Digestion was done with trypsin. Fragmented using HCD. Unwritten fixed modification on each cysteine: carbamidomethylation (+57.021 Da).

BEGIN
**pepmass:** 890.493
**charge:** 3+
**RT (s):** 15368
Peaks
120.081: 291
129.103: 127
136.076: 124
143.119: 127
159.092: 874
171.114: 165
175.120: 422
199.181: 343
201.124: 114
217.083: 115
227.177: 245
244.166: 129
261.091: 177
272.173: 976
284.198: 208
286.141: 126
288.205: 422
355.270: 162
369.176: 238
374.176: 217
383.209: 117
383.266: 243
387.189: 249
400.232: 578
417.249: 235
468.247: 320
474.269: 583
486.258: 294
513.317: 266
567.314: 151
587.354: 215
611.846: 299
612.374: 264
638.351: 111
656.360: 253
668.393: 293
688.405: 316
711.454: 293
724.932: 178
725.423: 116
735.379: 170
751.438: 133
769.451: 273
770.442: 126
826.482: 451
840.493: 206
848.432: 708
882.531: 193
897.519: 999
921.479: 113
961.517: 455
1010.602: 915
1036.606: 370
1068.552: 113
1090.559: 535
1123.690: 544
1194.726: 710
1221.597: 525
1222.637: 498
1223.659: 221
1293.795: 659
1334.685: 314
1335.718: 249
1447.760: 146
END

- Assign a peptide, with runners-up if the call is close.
  LIGVITENPVWIIMELCTLGELR
Estimated confidence: 99%
Other possibilities: none

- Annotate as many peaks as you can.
  - imm W, 159.092
- y7, 848.432
- y4, 474.269
- y9, 1090.559
- y10, 1221.597
- y8, 961.517
- y1, 175.120
- y2, 288.205
- b10, 1036.606
- a2, 199.181
- y6, 688.405
- y11, 1334.685
- b2, 227.177
- b4, 383.266
- y3, 417.249
- int. IME, 374.176
- y5, 587.354
- b3, 284.198
- b8, 840.493
- a4, 355.270
- y12, 1447.760
- int. PVW, 383.209

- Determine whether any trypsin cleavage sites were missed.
  It has none.

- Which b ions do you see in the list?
  b2, b3, b4, b8 and b10.

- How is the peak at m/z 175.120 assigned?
  m/z 175.120 = y1; the last residue (R), charge 1+.